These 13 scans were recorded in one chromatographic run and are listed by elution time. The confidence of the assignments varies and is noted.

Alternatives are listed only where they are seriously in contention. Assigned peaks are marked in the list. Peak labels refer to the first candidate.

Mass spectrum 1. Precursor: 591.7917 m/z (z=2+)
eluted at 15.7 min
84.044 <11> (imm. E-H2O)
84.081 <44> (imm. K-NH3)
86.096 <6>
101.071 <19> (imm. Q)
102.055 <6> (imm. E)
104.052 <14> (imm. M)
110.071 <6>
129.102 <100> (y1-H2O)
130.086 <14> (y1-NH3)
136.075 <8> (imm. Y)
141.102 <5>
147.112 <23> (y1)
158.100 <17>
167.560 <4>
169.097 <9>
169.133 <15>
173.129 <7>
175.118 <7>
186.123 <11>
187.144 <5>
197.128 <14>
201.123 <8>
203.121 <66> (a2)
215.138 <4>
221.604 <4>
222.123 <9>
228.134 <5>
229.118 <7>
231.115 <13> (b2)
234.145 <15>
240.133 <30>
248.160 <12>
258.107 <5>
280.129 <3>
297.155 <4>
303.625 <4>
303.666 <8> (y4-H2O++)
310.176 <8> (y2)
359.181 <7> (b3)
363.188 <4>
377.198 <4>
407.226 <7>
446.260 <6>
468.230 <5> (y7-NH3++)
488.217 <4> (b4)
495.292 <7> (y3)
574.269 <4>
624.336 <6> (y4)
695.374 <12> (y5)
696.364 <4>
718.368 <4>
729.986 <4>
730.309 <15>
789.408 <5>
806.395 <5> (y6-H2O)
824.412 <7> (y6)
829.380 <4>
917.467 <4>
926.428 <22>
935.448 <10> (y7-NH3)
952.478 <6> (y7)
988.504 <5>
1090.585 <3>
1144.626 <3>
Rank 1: MVQEAEK(+57.02)YK (fair)

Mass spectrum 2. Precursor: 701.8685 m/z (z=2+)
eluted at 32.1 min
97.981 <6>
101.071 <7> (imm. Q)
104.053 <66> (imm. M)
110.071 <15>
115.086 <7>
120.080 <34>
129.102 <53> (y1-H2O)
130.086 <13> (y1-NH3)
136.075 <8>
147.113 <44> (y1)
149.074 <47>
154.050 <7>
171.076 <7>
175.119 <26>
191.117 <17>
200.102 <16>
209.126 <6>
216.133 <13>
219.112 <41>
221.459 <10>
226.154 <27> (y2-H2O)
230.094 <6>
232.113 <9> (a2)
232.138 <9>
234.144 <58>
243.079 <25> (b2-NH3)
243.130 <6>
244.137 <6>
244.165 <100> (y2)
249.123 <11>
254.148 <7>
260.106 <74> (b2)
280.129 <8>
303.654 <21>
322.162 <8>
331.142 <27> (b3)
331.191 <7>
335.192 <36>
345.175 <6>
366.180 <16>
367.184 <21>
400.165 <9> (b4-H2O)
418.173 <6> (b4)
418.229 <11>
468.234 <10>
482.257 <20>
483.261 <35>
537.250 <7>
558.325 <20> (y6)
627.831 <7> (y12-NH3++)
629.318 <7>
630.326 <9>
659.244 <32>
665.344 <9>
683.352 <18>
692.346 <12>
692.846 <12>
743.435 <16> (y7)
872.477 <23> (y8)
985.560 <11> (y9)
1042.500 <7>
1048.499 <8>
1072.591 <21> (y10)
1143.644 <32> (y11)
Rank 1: MQASIEK(+57.02)GGSLPK (fair)

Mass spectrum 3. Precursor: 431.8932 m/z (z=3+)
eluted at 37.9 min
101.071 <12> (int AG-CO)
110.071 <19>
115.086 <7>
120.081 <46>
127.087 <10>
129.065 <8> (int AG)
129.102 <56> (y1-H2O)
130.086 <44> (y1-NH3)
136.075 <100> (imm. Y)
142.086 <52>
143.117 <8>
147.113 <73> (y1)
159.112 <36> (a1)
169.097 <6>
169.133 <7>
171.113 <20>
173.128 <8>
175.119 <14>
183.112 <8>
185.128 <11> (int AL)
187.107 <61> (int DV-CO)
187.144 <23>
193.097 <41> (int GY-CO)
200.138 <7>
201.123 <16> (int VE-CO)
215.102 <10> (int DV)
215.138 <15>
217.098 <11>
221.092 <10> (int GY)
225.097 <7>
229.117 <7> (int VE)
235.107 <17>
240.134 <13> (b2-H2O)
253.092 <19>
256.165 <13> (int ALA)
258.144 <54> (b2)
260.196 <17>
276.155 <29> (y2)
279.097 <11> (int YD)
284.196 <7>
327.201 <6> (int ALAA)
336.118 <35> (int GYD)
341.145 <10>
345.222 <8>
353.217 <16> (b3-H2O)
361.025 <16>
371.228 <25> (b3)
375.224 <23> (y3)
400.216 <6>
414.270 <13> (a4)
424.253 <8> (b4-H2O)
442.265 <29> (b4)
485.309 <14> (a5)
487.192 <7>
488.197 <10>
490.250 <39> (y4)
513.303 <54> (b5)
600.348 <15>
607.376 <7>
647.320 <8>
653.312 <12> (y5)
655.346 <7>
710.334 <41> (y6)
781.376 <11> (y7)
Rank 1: K(+58.01)ALAAAGYDVEK (fair)

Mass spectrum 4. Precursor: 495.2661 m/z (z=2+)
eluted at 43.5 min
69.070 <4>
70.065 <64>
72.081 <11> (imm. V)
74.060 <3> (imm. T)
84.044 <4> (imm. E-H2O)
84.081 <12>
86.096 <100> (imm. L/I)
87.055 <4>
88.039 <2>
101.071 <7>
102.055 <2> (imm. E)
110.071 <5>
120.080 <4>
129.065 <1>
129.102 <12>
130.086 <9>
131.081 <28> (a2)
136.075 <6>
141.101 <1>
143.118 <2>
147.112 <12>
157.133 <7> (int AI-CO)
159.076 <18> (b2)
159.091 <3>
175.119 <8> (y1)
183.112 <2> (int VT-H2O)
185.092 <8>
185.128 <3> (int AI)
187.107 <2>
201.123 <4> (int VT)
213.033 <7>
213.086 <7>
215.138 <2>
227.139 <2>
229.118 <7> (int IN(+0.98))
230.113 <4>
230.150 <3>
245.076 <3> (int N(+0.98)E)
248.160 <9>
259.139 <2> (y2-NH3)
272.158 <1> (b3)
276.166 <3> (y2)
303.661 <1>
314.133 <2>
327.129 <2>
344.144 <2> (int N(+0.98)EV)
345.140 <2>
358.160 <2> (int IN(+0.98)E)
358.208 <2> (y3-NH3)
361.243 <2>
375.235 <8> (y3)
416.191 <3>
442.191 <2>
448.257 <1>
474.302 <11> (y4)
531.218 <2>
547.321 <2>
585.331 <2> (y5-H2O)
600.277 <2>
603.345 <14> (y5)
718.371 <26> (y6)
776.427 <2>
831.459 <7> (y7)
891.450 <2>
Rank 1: SAIN(+0.98)EVVTR (firm)

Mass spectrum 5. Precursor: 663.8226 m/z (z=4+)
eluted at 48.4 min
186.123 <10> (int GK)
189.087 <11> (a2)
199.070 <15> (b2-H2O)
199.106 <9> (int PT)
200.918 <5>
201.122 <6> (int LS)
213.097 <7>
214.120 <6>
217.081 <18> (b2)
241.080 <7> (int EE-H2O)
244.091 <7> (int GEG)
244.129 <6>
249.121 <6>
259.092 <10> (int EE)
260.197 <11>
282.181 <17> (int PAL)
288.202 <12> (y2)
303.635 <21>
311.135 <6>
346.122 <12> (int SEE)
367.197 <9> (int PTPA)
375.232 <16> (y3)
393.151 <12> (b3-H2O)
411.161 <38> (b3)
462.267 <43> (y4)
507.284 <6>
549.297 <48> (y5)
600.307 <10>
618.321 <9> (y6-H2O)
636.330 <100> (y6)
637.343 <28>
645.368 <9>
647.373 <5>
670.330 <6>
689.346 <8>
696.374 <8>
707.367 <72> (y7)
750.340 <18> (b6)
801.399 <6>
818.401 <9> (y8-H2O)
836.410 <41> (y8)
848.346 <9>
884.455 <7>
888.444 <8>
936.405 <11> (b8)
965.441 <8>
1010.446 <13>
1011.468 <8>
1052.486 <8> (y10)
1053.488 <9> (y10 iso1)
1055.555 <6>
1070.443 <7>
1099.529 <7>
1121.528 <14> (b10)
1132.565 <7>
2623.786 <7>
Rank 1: TDH(+57.02)PEIGEGKPTPALSEEASSSSIR (fair)

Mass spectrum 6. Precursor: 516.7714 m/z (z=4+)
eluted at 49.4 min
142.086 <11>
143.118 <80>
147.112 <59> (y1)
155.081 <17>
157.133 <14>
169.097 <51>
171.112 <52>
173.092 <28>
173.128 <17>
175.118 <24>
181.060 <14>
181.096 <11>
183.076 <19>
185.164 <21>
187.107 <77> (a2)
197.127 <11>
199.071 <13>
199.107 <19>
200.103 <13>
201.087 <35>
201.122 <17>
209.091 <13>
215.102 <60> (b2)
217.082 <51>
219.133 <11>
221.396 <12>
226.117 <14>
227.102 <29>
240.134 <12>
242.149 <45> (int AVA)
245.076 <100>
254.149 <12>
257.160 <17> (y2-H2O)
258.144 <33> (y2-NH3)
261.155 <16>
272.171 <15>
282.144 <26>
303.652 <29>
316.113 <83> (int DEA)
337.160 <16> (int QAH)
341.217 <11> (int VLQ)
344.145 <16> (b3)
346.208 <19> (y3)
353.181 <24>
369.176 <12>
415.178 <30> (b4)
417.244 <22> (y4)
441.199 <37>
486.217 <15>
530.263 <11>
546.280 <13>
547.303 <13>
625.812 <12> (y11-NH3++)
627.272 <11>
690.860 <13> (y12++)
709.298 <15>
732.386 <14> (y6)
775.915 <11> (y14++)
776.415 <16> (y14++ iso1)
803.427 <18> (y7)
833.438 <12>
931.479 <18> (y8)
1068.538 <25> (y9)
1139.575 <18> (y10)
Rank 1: VDEAVAVLQAHQAK(+58.01)EAAQK (fair)

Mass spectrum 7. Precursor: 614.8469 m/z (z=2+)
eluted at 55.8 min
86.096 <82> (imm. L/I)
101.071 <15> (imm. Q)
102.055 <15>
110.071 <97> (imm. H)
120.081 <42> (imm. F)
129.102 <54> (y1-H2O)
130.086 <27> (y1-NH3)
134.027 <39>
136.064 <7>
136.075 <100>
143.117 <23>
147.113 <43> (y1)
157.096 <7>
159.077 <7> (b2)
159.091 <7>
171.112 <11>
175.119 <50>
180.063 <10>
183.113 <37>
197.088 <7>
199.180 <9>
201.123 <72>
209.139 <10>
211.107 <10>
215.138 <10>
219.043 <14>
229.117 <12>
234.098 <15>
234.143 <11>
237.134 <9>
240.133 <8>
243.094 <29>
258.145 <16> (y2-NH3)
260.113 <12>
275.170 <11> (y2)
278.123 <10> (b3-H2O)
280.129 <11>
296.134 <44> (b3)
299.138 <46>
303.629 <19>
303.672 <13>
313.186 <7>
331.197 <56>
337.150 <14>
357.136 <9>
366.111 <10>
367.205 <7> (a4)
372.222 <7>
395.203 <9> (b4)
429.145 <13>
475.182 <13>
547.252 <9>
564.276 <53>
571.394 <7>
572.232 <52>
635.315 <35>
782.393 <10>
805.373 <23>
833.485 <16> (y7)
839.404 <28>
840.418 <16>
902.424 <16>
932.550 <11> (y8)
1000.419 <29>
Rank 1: GTHVAFLNLQK at M+1 (firm)

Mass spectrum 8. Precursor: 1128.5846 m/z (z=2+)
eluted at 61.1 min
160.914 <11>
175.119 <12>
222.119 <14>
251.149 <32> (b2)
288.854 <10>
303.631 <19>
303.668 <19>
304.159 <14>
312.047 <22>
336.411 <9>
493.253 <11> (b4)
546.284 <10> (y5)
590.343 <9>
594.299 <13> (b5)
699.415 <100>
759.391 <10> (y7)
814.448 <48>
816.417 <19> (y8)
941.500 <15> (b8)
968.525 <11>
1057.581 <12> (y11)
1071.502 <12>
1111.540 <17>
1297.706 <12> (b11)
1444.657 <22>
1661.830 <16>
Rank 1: IHQNTPLHWAVAAGNVNAVDK at M+1 (good)

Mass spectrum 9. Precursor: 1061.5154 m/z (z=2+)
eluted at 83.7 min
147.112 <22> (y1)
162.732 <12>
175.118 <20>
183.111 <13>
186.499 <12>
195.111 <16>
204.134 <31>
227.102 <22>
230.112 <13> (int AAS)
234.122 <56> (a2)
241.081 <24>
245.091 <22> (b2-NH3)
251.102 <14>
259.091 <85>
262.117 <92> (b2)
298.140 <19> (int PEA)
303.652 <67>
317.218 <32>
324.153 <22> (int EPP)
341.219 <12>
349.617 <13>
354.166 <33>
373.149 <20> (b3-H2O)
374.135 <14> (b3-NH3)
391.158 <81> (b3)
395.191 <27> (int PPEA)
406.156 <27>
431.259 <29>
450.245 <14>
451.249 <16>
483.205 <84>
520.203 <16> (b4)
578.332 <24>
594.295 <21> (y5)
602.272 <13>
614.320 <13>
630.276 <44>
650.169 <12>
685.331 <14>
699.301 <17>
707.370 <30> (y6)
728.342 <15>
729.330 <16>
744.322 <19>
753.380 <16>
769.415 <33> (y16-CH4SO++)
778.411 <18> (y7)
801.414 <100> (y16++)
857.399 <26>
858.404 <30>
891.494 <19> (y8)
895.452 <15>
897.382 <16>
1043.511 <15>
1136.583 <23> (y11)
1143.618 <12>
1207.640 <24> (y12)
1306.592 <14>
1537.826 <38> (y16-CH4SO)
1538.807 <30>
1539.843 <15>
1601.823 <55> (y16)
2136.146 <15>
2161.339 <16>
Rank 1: NFEEPPEAASSALALM(+15.99)NSVK at M+1 (firm)

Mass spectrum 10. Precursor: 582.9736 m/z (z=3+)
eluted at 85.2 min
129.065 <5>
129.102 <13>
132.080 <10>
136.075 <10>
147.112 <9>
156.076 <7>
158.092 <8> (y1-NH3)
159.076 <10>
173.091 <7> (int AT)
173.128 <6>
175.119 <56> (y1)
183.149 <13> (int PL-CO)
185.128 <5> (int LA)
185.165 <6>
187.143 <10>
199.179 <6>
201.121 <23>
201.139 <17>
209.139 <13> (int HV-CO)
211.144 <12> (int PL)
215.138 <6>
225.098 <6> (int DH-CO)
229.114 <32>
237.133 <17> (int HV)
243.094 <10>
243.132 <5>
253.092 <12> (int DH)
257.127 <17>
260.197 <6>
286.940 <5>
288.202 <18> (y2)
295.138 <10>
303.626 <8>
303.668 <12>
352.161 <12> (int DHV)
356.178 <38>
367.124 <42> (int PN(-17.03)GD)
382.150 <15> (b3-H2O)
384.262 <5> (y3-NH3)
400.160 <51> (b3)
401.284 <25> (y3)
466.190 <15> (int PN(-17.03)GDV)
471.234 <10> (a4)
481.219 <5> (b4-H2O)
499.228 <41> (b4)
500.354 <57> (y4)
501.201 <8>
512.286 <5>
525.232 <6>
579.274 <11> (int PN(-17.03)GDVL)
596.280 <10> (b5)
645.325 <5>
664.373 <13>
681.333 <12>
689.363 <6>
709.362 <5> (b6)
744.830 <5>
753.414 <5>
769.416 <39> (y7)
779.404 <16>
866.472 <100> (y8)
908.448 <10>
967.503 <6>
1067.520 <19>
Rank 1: FDHVPLATPN(-17.03)GDVLIR (fair)

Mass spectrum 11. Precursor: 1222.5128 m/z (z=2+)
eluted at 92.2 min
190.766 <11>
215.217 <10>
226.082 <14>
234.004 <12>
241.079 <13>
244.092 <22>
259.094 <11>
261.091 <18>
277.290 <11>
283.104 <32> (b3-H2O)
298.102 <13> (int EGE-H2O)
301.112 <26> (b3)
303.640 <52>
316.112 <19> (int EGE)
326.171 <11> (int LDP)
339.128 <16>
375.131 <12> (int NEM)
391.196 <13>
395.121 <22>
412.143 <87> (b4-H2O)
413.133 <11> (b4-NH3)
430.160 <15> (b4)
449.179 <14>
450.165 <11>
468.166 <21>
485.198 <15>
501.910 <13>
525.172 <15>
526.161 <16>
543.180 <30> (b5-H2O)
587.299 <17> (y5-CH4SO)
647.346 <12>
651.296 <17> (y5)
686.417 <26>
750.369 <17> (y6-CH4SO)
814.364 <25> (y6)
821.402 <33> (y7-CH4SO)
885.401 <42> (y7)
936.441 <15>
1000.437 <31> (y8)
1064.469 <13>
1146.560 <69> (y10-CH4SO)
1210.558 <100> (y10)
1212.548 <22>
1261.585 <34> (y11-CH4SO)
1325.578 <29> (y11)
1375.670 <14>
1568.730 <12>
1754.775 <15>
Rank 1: EGNEMEGEELDPLDAYM(+15.99)EEVK at M+1 (good)

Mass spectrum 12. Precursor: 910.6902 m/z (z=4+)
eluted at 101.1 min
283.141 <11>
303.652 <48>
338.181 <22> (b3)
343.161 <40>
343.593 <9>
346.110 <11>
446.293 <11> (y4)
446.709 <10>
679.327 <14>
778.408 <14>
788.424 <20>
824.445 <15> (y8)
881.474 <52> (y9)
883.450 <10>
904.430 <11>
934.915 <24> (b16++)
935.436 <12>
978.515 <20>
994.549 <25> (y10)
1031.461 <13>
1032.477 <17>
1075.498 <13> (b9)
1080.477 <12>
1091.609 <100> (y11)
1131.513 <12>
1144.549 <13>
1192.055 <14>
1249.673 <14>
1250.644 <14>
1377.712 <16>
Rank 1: SHLNFSM(+15.99)LESPALHC(+57.02)QPSTSSAFPIGSSGFSLVK at M+3 (tentative)

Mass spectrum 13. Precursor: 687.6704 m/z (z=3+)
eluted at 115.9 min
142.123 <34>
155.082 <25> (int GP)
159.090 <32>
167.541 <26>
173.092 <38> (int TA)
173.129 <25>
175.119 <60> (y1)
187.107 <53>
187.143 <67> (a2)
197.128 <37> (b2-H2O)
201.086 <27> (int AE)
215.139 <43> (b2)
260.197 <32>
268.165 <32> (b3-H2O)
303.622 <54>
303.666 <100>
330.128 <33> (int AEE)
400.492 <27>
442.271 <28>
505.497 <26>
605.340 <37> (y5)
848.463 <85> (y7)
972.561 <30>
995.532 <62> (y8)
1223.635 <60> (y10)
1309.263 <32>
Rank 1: ITAEEMYDIFGK(+58.01)YGPIR (tentative)

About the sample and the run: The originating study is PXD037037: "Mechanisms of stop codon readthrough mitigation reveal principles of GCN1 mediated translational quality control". Species listed for the study: Caenorhabditis elegans and Homo sapiens. The digest was prepared with trypsin. Fragment spectra were generated by HCD and measured on Q Exactive HF.